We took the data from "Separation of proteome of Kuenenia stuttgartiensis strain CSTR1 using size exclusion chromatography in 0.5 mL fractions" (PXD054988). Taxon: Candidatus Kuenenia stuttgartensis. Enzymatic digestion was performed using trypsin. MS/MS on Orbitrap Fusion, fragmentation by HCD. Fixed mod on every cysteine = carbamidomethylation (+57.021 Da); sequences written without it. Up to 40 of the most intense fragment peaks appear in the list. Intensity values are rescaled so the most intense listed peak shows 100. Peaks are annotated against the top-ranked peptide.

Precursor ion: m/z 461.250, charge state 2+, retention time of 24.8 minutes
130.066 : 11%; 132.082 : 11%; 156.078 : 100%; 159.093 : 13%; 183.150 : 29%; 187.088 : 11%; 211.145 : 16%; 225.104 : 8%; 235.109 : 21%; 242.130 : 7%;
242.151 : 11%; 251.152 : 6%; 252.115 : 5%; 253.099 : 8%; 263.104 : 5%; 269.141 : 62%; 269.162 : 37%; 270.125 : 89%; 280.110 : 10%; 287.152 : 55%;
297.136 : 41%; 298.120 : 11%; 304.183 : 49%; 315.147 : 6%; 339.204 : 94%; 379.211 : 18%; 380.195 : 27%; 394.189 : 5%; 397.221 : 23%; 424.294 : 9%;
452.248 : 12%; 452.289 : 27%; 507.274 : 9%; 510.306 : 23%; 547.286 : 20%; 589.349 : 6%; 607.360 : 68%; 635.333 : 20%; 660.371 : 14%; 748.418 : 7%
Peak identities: 156.078 = y(1) +H, 269.162 = y(2) +L, 397.221 = y(3) +Q, 510.306 = y(4) +I, 607.360 = y(5) +P, 304.183 = y(5)++, 315.147 = b(2) +QW, 251.152 = y(2)-H2O, 379.211 = y(3)-H2O, 380.195 = y(3)-NH3, 297.136 = b(2)-H2O, 298.120 = b(2)-NH3, 394.189 = b(3)-H2O, 507.274 = b(4)-H2O, 635.333 = b(5)-H2O, 748.418 = b(6)-H2O, 287.152 = a(2), 452.248 = parent-H2O++, 183.150 = internal-PI-CO, 211.145 = internal-PI, 242.151 = internal-IQ, 339.204 = internal-PIQ, 452.289 = internal-PIQL, 159.093 = imm. W
Ranking:
  QWPIQLH	99%
Modifications: none | Matched intensity: 71% | Protein: 4Fe-4S ferredoxin (KsCSTR_40350, Q1Q7P0) | Organism: Kuenenia stuttgartiensis | Neutral mass: 920.485 Da